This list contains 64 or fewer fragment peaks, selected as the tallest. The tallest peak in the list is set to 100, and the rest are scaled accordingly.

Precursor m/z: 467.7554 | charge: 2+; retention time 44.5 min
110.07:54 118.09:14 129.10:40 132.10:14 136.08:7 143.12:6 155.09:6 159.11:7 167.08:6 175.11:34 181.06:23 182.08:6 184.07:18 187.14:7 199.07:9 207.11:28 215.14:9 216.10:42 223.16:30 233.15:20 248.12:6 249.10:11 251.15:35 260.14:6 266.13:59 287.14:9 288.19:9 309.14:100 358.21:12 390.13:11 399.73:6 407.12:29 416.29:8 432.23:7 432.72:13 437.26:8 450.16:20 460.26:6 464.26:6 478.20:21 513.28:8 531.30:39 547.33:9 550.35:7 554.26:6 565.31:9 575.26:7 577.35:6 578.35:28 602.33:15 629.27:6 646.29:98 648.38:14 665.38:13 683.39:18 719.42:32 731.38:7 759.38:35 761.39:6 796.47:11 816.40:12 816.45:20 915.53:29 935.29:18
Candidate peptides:
1. SQATMKVAV (prob. 0.90)
Modified residues: none
Calculated mass: 933.4954 Da
Matched intensity: 12%
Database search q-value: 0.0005
Species: Homo sapiens
Explained peaks:
y1 118.09
b2-NH3 199.07
b2 216.10
b3 287.14
y3 288.19
y4 416.29
y5 547.33
y6 648.38
y7 719.42
Probable co-eluting peptide: HQPDPAIGV, 2+, precursor 467.24. Ions: y2 175.11, b2 266.13, b4 478.20, b5 575.26, b6 646.29, b7 759.38, b8 816.40

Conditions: Derived from Homo sapiens. Experimental condition: material: primary tumor tissue (colon); clinical group: colorectal adenocarcinoma; extract: HLA class I peptides (W6/32 immunoprecipitation). Take into account that no protease digestion was applied to these peptides. MS instrument: Orbitrap Ascend.